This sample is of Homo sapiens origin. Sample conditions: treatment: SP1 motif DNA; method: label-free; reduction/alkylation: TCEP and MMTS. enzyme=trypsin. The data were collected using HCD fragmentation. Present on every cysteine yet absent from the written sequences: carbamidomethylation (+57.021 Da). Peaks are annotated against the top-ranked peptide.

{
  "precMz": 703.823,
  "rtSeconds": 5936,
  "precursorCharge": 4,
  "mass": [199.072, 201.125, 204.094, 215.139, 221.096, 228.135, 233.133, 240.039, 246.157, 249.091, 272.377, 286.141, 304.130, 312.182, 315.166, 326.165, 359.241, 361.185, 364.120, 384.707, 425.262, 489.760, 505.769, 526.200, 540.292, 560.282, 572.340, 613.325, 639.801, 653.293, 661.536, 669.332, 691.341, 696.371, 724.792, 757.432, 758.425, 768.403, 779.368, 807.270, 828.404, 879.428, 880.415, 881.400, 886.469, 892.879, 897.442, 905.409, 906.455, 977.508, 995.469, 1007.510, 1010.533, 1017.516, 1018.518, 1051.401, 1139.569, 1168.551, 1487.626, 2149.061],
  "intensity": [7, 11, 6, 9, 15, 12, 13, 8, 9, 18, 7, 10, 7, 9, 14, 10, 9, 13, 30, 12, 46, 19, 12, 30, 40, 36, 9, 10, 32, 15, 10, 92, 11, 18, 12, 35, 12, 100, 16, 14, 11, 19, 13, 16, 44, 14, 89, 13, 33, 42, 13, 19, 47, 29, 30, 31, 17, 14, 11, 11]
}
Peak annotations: 312.18 -> y2 +HR | 425.26 -> y3 +L | 540.29 -> y4 +D | 669.33 -> y5 +E | 768.40 -> y6 +V | 384.71 -> y6++ | 897.44 -> y7 +E | 1010.53 -> y8 +L | 505.77 -> y8++ | 1139.57 -> y9 +E | 905.41 -> y14++ | 1168.55 -> y19++ | 779.37 -> y19+++ | 249.09 -> b2 +M(+15.99)T | 364.12 -> b3 +D | 1487.63 -> b13 | 326.17 -> y5-H2O++ | 879.43 -> y7-H2O | 880.42 -> y7-NH3 | 892.88 -> b15-H2O++ | 221.10 -> a2 | 201.13 -> LS internal
Candidate sequences:
- M(+15.99)TDLSDNPIHESMWELEVEDLHR - 99%
Mods: oxidation on M1 | Theoretical neutral mass: 2811.2480 Da | Residues the ladder does not order: M1-T2, S5-I9, H10-M13, H22-R23